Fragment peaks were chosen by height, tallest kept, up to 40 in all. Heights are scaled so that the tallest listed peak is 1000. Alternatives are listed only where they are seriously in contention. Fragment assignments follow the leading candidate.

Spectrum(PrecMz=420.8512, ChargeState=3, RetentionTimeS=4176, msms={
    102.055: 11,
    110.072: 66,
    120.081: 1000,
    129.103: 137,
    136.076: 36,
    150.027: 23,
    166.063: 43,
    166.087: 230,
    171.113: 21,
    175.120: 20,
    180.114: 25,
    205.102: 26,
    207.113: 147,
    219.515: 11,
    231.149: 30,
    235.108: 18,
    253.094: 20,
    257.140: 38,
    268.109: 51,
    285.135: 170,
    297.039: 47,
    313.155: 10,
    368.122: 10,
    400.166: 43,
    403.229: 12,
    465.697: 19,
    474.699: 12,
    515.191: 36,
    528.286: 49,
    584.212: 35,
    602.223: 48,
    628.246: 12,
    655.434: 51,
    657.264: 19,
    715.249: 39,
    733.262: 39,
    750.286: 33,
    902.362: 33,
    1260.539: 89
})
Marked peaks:
mz,ion
166.087,y1 +F
313.155,y2 +F
528.286,y4 +KS
285.135,b2 +FH
400.166,b3 +D
515.191,b4 +D
602.223,b5 +S
733.262,b6 +M
474.699,b8^2+ +KS
584.212,b5-18
715.249,b6-18
465.697,b8-18^2+
257.140,a2
1260.539,precursor
207.113,internal SF-28
235.108,internal SF
253.094,internal HD
368.122,internal HDD
110.072,immonium H
120.081,immonium F
Candidate: FHDDSMKSFF, confident, 99%
Modifications: none | Calculated monoisotopic mass: 1259.5281 Da | Precursor error: +2.9 ppm | Source protein: Chromatin assembly factor 1 subunit B (CHAF1B, Q13112) | Organism: Homo sapiens

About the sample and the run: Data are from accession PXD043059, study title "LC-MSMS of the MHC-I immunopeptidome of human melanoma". Material from Homo sapiens was analysed. Sample conditions: extract: MHC class I immunoprecipitated peptides. Which protease was used? None; the peptides were measured undigested. Data acquired on orbitrap.